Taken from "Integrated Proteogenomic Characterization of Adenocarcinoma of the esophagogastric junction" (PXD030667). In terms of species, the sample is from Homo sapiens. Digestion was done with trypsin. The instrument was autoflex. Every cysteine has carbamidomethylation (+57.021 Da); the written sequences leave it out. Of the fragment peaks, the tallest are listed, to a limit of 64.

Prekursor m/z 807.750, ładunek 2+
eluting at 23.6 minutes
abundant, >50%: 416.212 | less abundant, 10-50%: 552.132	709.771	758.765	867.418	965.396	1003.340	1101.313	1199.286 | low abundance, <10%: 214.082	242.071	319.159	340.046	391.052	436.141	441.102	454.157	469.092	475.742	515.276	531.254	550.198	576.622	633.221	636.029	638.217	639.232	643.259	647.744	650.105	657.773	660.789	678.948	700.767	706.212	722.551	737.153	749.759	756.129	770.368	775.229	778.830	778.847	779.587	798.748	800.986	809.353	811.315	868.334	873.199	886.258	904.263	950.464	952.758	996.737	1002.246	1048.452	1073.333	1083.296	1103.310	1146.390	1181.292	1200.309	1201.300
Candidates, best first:
1. S[Phospho]GDET[Phospho]PGS[Phospho]EVPGDK - 0.95
PTMs: phosphorylation on S1, phosphorylation on T5 and phosphorylation on S8 | Formula: C55H90N15O35P3 | Theoretical neutral mass: 1613.4937 Da | Share of listed intensity explained: 66% | Cleavages seen: 8 of 13 | Organism: Homo sapiens | Observed mass: 1613.485 Da | Order not fixed by the main ion series: S1-D3, S8-E9, G12-K14
Assigned peaks: y4 (416.21), p-H3PO4 2+ (758.77), b10-H3PO4 (1101.31), y9 (965.40), y9-H3PO4 (867.42), b10 (1199.29), b5-H3PO4 (552.13), b5 (650.11), y5 (515.28), b9-H3PO4 (1002.25), y8 (868.33), y8-H3PO4 (770.37), y11 2+ (638.22), b10-H2O (1181.29), b4 (469.09), b8-H3PO4 (873.20), y7 (811.32), p-H2O 2+ (798.75), y3 (319.16), b7-H3PO4 (706.21), b3 (340.05), b3-H3PO4 (242.07), y10 (1146.39)